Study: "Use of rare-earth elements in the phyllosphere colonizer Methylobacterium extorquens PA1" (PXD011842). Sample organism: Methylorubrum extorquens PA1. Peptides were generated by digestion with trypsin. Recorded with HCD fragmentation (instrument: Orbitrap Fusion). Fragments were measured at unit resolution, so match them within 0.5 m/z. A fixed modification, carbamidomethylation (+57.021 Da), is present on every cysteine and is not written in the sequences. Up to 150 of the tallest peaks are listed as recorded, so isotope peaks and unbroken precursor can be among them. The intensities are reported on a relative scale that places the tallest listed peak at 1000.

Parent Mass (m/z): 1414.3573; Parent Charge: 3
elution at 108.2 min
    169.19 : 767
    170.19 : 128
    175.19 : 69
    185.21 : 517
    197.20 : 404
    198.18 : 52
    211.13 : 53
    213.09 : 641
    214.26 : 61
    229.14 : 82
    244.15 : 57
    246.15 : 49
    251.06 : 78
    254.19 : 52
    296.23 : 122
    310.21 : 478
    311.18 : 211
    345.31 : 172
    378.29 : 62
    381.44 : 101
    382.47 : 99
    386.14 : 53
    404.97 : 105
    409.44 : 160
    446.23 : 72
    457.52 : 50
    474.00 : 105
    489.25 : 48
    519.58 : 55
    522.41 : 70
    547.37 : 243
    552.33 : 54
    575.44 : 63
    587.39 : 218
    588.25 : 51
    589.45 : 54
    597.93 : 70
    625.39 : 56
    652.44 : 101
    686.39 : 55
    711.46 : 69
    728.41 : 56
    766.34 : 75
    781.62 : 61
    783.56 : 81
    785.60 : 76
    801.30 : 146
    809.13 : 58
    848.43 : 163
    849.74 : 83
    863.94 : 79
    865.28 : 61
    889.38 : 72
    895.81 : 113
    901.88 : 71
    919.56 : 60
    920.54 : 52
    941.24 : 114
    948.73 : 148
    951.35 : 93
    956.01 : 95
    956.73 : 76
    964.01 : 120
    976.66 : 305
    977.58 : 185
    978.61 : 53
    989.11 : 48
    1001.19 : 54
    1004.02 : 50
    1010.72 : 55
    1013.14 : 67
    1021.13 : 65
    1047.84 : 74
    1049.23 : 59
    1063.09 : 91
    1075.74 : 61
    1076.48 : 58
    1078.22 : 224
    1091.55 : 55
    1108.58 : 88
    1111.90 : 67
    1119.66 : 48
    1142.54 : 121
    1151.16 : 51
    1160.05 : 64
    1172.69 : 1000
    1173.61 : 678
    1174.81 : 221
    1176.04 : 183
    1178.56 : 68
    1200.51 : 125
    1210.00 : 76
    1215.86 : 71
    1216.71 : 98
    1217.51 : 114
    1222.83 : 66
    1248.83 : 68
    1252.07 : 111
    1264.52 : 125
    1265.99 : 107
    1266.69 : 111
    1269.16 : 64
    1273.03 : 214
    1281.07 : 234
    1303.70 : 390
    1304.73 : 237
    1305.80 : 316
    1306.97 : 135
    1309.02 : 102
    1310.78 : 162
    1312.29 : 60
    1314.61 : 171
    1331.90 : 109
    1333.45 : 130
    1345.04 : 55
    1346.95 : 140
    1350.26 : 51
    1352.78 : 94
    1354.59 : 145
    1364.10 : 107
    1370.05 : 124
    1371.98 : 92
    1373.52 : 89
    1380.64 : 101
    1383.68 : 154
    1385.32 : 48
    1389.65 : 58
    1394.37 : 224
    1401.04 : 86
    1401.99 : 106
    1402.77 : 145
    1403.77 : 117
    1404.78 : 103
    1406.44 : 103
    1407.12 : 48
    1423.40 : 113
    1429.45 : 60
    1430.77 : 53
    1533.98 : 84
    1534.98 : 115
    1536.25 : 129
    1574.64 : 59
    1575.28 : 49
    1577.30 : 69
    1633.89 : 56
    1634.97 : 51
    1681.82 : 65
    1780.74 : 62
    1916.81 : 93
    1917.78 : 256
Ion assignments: 175.19: y1, 345.31: y3, 547.37: y5, 848.43: y8, 919.56: y9, 976.66: y10, 1075.74: y11, 1172.69: y12, 1303.70: y13, 652.44: y13++, 1402.77: y14, 1533.98: y15, 1916.81: y36++, 213.09: b2, 310.21: b3, 409.44: b4, 1266.69: b12, 1216.71: b23++, 1281.07: b24++, 1354.59: b25++, 185.21: a2, 1173.61: y12 M+1, 1304.73: y13 M+1, 1403.77: y14 M+1
Top hit: VLPVPMMNIVN(deam)GGAHADNPIDFQEFMVMPVGATSLSDAVR, favoured, 75% / VLPVPMMNIVNGGAHADN(deam)PIDFQEFMVMPVGATSLSDAVR, outside chance, 5%
Too few site-determining ions to place the modification firmly.
Measured neutral mass: 4240.050 Da